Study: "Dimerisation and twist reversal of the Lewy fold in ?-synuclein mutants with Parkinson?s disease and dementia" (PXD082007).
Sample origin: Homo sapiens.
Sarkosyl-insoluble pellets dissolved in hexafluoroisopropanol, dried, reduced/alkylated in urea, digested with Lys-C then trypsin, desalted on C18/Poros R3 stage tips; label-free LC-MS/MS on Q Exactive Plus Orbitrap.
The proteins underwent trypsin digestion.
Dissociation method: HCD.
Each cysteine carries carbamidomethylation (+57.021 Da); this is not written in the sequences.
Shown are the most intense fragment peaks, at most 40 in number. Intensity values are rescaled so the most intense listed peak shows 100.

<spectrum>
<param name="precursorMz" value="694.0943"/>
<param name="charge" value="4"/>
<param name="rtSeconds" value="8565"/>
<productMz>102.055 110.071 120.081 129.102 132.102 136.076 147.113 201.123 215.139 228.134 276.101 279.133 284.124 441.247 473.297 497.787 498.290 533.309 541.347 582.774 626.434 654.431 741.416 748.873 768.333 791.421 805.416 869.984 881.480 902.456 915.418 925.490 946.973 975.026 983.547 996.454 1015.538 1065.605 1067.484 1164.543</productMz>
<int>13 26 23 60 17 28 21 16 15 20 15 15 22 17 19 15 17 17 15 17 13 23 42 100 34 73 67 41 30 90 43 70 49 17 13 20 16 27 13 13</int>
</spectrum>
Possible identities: {"TYTQRCRLFVGNLPADITEDEFK": "probable, 90%"}
Modifications: only the fixed ones | Chemical formula: C122H189N33O39S | Calculated monoisotopic mass: 2772.3541 Da | Explained intensity: 40% | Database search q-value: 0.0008 | From protein: Splicing factor, proline- and glutamine-rich (SFPQ, P23246) | Position in protein: 292-314 | Observed mass: 2772.348 Da
What each peak is: b12++ (748.87) | b13++ (805.42) | y1-H2O (129.10) | b16++ (946.97) | y6 (768.33) | imm. Y (136.08) | imm. F (120.08) | internal-PAD (284.12) | y1 (147.11) | y8 (996.45) | y10++ (582.77) | y10 (1164.54) | y9 (1067.48) | imm. E (102.06)